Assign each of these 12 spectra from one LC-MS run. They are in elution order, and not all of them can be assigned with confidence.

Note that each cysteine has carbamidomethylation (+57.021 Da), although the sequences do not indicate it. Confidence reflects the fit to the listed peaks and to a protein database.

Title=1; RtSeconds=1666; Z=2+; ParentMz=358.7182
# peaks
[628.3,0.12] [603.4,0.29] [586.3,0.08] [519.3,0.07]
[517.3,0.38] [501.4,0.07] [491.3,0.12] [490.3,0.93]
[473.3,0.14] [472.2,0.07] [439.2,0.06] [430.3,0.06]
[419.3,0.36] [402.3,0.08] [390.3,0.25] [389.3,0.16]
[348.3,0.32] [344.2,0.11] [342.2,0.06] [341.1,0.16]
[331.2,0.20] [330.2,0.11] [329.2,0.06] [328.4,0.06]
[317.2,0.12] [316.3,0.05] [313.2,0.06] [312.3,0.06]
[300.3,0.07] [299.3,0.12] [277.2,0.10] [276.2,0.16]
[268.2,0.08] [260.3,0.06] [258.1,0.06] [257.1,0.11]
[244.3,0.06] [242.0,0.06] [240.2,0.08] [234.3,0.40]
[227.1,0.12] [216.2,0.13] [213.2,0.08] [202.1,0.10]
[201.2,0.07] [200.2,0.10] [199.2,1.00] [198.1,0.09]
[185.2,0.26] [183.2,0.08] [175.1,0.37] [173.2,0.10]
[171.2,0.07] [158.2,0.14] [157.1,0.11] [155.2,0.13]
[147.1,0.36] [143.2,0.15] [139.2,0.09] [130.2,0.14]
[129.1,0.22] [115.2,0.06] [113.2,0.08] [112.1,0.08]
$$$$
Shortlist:
* IIAANSK, near certain
Bond coverage: 6 of 6
Marked peaks: y1-H2O+ 129.1; y1+ 147.1; a2+ 199.2; y2-H2O+ 216.2; b2+ 227.1; y2+ 234.3; y3-H2O+ 330.2; y3-NH3+ 331.2; y3+ 348.3; y4-NH3+ 402.3; y4+ 419.3; y5-H2O+ 472.2; y5+ 490.3; y5+ M+1 491.3; y6-NH3+ 586.3; y6+ 603.4

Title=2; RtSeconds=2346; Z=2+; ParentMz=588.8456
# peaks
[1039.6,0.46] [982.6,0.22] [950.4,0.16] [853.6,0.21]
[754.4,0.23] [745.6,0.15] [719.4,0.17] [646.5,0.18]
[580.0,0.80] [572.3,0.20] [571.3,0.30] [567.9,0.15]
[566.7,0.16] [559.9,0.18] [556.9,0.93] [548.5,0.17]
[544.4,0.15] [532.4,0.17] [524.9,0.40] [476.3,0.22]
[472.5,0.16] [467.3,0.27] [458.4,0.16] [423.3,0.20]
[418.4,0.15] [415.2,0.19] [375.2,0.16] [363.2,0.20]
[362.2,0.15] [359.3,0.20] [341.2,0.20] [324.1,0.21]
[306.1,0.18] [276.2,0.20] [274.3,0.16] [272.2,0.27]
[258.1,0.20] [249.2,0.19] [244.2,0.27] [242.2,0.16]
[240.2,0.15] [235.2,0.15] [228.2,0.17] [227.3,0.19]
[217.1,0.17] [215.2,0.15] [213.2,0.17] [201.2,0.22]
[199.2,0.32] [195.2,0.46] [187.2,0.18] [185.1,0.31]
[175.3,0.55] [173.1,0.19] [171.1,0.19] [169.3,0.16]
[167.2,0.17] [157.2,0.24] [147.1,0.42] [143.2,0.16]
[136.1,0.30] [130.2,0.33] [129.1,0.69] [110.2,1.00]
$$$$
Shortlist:
* HGEVLQLRPK, very likely
Bond coverage: 6 of 9
Marked peaks: y1-H2O+ 129.1; y1+ 147.1; b2+ 195.2; y2+ 244.2; b3-H2O+ 306.1; b3+ 324.1; b4+ 423.3; precursor-H2O++ 580.0; y6+ 754.4; y7+ 853.6; y8+ 982.6; y9+ 1039.6

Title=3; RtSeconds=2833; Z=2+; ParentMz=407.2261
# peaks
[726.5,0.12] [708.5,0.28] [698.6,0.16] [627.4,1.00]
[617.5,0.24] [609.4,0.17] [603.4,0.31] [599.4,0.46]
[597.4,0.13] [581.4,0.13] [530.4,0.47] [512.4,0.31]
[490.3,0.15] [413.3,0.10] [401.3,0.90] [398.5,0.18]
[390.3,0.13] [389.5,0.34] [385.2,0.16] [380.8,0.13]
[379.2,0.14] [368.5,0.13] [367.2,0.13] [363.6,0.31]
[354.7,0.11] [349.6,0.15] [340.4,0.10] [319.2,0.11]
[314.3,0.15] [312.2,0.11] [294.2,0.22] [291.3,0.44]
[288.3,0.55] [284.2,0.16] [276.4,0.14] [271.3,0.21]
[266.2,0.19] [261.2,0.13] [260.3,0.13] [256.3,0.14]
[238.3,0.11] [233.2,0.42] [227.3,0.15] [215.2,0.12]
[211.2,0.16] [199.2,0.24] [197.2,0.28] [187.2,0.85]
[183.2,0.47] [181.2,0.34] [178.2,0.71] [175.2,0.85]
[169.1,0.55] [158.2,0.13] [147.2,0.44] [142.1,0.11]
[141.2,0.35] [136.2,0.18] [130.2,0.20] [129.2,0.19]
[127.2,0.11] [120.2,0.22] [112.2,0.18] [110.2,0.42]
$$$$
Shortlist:
* GEPELLR, likely
Marked peaks: b2-H2O+ 169.1; y1+ 175.2; b2+ 187.2; a3+ 256.3; y2-NH3+ 271.3; b3+ 284.2; y2+ 288.3; y5++ 314.3; precursor-H2O++ 398.5; y3+ 401.3; y4+ 530.4; y5+ 627.4

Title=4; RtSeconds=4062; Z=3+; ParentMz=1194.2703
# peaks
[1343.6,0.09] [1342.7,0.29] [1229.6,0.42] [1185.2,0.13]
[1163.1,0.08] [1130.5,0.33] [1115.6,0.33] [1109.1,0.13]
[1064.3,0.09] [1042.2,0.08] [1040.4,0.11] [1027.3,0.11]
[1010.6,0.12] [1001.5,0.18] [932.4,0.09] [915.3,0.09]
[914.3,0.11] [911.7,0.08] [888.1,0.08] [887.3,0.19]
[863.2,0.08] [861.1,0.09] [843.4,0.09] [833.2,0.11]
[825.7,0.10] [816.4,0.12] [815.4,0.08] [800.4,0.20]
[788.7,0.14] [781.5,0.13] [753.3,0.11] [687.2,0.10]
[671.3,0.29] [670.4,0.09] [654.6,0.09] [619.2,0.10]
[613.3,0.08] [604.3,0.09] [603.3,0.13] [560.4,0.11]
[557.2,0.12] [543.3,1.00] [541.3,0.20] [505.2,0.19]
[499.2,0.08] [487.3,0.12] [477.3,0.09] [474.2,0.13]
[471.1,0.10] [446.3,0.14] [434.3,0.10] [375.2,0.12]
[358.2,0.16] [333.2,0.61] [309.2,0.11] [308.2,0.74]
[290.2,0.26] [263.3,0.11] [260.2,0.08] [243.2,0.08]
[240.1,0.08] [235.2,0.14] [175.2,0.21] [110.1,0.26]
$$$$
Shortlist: unknown

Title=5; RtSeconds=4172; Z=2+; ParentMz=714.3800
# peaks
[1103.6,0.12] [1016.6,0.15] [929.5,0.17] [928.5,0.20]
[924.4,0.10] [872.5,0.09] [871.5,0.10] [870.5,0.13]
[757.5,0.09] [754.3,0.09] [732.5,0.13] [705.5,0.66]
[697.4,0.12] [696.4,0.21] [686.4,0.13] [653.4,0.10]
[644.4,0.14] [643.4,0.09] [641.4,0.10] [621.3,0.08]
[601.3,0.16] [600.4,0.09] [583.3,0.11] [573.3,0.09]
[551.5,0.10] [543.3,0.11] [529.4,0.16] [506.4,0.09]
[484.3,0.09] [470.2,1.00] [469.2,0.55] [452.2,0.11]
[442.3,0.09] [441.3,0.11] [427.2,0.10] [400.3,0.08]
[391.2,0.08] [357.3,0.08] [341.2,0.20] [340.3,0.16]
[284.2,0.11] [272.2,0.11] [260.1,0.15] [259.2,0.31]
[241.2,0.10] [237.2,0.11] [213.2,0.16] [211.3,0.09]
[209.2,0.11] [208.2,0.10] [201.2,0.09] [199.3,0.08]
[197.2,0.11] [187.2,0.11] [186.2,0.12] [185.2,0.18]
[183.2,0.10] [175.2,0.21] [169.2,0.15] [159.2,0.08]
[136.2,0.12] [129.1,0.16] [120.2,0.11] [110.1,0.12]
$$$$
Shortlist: unknown

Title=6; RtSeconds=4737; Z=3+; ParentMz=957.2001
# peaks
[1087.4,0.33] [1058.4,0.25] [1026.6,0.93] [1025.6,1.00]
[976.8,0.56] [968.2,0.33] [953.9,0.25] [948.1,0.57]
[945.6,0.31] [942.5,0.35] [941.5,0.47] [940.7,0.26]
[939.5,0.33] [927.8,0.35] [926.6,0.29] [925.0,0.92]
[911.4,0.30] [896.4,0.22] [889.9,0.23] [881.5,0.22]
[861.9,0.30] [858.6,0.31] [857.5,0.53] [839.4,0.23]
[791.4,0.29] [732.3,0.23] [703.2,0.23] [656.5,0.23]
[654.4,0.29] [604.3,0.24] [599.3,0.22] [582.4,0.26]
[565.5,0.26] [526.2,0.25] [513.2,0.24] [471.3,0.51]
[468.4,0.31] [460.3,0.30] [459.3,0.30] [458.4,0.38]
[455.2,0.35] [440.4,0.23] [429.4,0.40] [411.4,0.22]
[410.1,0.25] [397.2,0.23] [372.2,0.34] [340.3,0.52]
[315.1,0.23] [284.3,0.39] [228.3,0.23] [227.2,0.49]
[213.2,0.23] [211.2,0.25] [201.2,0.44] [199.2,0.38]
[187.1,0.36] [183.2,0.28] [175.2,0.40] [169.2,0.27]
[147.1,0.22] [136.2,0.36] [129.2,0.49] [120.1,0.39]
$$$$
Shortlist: no confident match

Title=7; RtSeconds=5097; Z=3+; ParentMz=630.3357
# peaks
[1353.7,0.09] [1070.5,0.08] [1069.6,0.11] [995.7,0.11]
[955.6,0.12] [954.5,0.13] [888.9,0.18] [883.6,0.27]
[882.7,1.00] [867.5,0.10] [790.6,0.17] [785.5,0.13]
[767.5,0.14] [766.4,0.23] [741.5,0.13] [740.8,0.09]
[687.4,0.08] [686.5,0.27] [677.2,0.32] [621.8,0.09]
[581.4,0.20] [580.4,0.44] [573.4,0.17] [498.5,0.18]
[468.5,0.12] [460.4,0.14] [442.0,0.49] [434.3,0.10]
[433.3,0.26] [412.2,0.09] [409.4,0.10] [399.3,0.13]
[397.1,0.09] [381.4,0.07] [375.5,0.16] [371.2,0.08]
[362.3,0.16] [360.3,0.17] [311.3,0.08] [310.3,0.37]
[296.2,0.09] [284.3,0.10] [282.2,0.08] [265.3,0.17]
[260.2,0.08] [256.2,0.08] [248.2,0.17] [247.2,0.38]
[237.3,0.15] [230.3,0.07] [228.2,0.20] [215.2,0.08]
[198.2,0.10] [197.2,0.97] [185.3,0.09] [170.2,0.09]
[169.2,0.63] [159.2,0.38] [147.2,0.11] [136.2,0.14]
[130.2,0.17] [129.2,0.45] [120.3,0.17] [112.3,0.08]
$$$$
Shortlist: unidentified

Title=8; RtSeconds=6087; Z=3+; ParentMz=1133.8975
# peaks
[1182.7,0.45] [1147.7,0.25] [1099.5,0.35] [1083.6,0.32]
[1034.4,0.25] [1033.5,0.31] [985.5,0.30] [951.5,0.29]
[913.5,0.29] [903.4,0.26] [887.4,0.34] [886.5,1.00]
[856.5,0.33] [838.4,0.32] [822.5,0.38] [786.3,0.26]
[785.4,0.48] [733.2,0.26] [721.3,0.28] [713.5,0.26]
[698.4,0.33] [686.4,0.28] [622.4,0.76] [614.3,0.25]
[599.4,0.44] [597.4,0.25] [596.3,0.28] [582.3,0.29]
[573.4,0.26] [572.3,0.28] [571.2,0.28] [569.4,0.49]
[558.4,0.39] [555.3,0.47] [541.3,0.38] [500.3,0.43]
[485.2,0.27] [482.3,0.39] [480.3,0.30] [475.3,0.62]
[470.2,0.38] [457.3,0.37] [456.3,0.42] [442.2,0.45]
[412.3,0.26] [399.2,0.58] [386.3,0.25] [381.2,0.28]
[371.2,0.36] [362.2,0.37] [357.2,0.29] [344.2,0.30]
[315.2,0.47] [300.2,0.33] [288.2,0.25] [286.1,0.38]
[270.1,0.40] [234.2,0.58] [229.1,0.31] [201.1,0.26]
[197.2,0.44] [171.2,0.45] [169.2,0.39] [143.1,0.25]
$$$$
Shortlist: unidentified

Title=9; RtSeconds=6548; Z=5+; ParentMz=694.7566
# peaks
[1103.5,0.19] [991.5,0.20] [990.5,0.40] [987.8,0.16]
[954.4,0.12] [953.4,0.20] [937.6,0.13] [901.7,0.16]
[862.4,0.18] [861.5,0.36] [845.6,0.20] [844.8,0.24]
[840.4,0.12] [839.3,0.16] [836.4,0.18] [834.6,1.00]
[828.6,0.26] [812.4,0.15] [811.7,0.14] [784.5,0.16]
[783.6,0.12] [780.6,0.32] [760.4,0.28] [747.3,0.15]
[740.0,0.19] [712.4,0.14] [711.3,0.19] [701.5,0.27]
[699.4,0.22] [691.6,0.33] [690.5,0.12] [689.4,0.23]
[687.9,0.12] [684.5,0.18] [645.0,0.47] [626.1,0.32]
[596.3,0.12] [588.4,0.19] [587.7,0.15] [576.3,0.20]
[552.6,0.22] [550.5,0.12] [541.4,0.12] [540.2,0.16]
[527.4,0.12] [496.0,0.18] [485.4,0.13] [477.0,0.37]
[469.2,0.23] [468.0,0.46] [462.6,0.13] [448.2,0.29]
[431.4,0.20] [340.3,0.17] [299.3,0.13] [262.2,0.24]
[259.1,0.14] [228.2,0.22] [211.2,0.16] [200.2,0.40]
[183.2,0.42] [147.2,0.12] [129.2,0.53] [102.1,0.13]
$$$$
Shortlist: no reliable match

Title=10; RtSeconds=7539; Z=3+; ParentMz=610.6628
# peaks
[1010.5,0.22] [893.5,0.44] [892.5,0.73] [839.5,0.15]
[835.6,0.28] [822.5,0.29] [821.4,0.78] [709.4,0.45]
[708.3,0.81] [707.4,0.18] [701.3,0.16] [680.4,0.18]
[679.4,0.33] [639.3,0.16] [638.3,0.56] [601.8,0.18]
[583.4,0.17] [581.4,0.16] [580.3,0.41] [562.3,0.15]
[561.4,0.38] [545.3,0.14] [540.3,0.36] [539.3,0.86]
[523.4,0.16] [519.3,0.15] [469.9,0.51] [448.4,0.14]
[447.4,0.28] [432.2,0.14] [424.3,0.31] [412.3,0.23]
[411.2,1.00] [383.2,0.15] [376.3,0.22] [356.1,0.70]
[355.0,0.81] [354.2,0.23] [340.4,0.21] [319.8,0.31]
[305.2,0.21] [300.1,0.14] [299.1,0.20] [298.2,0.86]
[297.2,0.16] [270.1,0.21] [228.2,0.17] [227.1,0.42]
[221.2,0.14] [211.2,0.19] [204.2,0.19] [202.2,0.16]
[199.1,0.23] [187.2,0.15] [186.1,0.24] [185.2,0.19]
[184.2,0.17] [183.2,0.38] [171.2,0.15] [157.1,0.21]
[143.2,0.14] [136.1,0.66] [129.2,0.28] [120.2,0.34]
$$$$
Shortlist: no confident match

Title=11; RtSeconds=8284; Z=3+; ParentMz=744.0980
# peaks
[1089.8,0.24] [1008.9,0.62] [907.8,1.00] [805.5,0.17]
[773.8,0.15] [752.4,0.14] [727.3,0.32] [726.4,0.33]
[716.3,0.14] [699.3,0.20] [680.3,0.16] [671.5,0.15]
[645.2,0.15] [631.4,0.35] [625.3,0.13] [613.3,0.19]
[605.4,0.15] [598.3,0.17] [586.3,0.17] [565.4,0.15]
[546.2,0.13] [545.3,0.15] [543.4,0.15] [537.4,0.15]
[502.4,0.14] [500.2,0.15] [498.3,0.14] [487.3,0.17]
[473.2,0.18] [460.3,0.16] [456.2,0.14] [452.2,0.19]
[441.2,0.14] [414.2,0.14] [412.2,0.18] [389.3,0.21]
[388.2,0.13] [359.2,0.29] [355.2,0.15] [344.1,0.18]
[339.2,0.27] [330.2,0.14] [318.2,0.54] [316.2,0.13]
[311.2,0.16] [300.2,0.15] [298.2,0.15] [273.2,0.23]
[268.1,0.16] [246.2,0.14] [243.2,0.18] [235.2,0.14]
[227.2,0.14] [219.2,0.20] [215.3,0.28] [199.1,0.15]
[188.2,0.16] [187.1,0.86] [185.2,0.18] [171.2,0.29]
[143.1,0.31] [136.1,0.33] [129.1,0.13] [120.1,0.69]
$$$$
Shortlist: unassigned

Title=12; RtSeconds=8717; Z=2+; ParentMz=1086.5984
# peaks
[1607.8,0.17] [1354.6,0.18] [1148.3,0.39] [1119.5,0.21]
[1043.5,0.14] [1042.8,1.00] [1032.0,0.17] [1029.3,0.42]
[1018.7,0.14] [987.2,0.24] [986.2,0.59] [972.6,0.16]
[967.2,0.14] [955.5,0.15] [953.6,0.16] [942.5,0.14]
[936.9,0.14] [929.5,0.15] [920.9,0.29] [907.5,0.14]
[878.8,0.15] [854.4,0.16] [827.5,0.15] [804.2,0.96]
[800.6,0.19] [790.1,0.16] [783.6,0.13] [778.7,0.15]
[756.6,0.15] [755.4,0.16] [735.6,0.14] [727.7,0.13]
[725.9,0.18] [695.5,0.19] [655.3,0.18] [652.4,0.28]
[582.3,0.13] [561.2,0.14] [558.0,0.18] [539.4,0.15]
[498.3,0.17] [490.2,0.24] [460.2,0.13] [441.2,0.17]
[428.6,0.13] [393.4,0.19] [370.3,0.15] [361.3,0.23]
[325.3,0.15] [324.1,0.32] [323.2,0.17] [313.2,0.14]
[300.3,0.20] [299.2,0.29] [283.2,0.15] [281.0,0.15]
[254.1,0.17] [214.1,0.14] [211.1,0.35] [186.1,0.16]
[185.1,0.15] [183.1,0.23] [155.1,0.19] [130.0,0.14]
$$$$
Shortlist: none found

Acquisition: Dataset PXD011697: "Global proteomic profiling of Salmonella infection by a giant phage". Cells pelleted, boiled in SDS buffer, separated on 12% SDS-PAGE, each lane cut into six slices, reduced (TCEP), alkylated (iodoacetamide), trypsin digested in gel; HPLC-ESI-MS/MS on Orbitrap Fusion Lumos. Sample details: organism: Salmonella enterica serovar Typhimurium; material: cells; medium: M9CA medium with glucose. The proteins underwent trypsin digestion. Instrument | Orbitrap Fusion Lumos. Fragments were measured at unit resolution, so match them within 0.5 m/z.